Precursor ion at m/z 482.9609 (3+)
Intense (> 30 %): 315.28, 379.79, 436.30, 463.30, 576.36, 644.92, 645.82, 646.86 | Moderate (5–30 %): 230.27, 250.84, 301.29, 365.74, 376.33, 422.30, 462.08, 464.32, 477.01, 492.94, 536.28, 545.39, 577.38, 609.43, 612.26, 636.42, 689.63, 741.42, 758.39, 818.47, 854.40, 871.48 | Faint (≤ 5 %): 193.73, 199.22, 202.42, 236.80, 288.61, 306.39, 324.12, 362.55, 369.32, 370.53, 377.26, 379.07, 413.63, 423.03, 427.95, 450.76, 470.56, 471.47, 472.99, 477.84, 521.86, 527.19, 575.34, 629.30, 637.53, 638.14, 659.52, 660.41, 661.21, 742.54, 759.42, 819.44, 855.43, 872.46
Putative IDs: {"(+229.16)-RNEEIISK(+229.16)": 0.99}
Mods: a TMT 6/10/11-plex tag on the N-terminus and a TMT 6/10/11-plex tag on K8
Error: +0.1 ppm
Explained intensity: 57%
Protein match: Synaptobrevin (PAPYR_9083, A0ABQ8U978)
Observed mass: 1445.861 Da
Order not fixed by the main ion series: none
Peak labels: b_4²⁺ at 379.79 | y_2 at 463.30 | b_5²⁺ at 436.30 | y_3 at 576.36 | b_3²⁺ at 315.28 | parent-H2O³⁺ at 477.01 | y_1 at 376.33 | b_6²⁺ at 492.94 | b_4-NH3 at 741.42 | y_2 13C at 464.32 | y_5 at 818.47 | b_5 at 871.48 | b_2²⁺ at 250.84 | b_7²⁺ at 536.28 | b_4 at 758.39 | y_3 13C at 577.38 | y_5 13C at 819.44 | b_1²⁺ at 193.73 | b_3 at 629.30 | y_1 13C at 377.26 | b_4-NH3 13C at 742.54 | b_4 13C at 759.42 | b_5 13C at 872.46

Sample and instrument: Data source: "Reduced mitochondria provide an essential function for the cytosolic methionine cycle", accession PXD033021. Sampled organism(s): Paratrimastix pyriformis. Recorded for this sample: material: cells; tmt channels: differential centrifugation subcellular fractions (LOPIT). The protease here was trypsin. Which instrument and fragmentation? Orbitrap Fusion and CID. Fragment masses are of low resolution, good to about 0.5 m/z.